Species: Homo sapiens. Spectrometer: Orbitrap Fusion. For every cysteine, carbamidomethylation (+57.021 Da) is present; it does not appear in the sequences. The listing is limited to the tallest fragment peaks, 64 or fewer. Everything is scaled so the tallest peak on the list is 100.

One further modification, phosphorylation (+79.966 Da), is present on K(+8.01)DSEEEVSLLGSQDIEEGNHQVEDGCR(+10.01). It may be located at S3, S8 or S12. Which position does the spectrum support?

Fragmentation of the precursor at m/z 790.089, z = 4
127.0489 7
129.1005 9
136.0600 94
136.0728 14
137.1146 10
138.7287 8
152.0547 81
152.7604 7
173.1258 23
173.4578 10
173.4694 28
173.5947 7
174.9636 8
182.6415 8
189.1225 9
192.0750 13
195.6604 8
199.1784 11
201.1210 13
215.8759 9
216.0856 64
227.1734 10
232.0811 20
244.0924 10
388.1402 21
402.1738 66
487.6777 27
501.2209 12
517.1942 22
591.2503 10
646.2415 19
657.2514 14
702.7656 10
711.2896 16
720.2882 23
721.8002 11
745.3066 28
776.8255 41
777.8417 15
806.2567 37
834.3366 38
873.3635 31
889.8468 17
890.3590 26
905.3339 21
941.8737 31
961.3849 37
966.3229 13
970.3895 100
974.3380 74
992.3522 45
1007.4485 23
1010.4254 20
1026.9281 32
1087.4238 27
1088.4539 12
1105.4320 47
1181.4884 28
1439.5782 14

The site turns out to be S3: K(+8.01)DS(+79.97)EEEVSLLGSQDIEEGNHQVEDGCR(+10.01). Checked against b6 at 806.2567 and b7 at 905.3339: S3 fits, no fit for S8. The ion evidence from y17(2+) at 970.3895, b8 at 992.3522 and b9 at 1105.4320 matches a modified S3 and not a modification on S12.

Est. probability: 0.99
Assigned peaks: 970.3895 [y17(2+)], 974.3380 [b8-18], 402.1738 [y3], 1105.4320 [b9], 992.3522 [b8], 776.8255 [y13(2+)], 834.3366 [y14(2+)], 806.2567 [b6], 961.3849 [y17-18(2+)], 1026.9281 [y18(2+)], 941.8737 [y16(2+)], 873.3635 [y7], 745.3066 [y6], 1181.4884 [y10], 487.6777 [b8-18(2+)], 1087.4238 [b9-18], 890.3590 [y15-17(2+)+i], 173.1258 [int(SL-28)], 720.2882 [y12(2+)], 1007.4485 [b9-98], 517.1942 [y4], 905.3339 [b7], 388.1402 [int(GSQD)], 1010.4254 [y8], 646.2415 [y5], 889.8468 [y15-17(2+)], 711.2896 [y12-18(2+)], 1439.5782 [y12], 201.1210 [int(SL)], 199.1784 [int(LL-28)], 244.0924 [int(QD)], 591.2503 [y10(2+)], 227.1734 [int(LL)]